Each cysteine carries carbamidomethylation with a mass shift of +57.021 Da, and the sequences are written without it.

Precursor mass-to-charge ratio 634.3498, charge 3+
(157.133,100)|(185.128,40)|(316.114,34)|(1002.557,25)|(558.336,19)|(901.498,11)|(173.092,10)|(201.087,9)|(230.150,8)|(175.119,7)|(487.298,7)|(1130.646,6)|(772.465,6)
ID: AIAEDVATKTETLAAQLR [highly likely]
Modified residues: none; Calculated monoisotopic mass: 1900.0266 Da; Matched intensity: 100%; Observed mass: 1900.028 Da; Stretches of unproven order: A1-I2, A3-T8, T12-L13, A15-L17
Identified fragments: 157.133 [a2] | 173.092 [int AT] | 175.119 [y1] | 185.128 [b2] | 201.087 [int AE] | 230.150 [int TK] | 316.114 [int AED] | 487.298 [y4] | 558.336 [y5] | 772.465 [y7] | 901.498 [y8] | 1002.557 [y9] | 1130.646 [y10]

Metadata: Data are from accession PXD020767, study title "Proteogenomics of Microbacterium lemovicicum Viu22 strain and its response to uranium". Sample from Microbacterium sp. LEw-1055. Recorded for this sample: strain: Viu22. Peptides were generated by digestion with trypsin. Source instrument: Q Exactive HF.